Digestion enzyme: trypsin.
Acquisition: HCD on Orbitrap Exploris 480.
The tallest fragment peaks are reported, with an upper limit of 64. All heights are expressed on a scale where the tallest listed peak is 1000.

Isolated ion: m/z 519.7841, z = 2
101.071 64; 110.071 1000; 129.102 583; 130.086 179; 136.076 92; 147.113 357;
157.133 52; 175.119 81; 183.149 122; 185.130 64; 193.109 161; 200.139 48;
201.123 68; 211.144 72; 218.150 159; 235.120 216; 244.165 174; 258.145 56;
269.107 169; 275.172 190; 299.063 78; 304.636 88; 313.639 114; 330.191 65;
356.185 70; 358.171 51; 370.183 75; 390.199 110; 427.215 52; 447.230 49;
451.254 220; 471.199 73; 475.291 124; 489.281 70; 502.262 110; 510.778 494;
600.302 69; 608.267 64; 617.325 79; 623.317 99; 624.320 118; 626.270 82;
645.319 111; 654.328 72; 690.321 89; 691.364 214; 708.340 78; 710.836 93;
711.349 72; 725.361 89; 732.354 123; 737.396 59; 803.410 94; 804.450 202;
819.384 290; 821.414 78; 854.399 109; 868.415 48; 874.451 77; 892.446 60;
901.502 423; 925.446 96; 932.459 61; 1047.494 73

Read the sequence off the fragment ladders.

For the precursor at m/z 519.7841 in charge state 2+, the neutral mass is 1037.554 Da.

y ladder, starting at 19.018 for water plus a proton, read from the C-terminus:
y1 147.113: +128.095 = K
y2 218.150: +71.037 = A
y ion 475.291: +257.141 = perhaps E + K, or R + T (order unknown)
y ion 691.364: +216.073 = perhaps D + T, or E + S (order unknown)
y ion 804.450: +113.086 = L/I
y ion 901.502: +97.052 = P
Last y ion to whole peptide (MH+): 137.06 = H

b series | from N-terminus | start H+ (1.007):
b2 235.120: +234.113 = perhaps A + Y, or F + S, or H + P (order unknown)
b ion 708.340: +473.220 = a gap of unknown composition
b ion 821.414: +113.074 = L/I
b ion 892.446: +71.032 = A
The last b ion falls 128.10 short of MH+ minus water, which corresponds to K

b 708.340 plus y 475.291 differs from the neutral mass plus two protons by 144.06 = perhaps G + S (order unknown)

These steps get as far as HPL[216.073 Da][144.06 Da]LAK, leaving the gaps open. L is written for L/I.

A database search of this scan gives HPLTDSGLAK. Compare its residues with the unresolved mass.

TD accounts for the 216.073 gap (calc. 216.075).
SG accounts for the 144.06 gap (calc. 144.053).
Its calculated mass is 1037.551 Da, and the precursor gives 1037.554.

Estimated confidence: confident
Fragment assignments:
110.071	imm. H
129.102	y1-H2O+
130.086	y1-NH3+
147.113	y1+
157.133	int LA-CO
183.149	int PL-CO
185.130	int LA
200.139	y2-H2O+
201.123	y2-NH3+
211.144	int PL
218.150	y2+
235.120	b2+
258.145	int SGL
330.191	b3-H2O+
451.254	y9++
475.291	y5+
510.778	parent-H2O++
690.321	b7-H2O+
691.364	y7+
708.340	b7+
803.410	b8-H2O+
804.450	y8+
821.414	b8+
874.451	b9-H2O+
892.446	b9+
901.502	y9+
Probable co-eluting peptide: HMGGKDLSDQVDGAK (3+, m/z 519.92): b2+ 269.107, y3+ 275.172, y4+ 390.199, y6+ 617.325, b6+ 626.270, y7+ 732.354, y8+ 819.384, y10+ 1047.494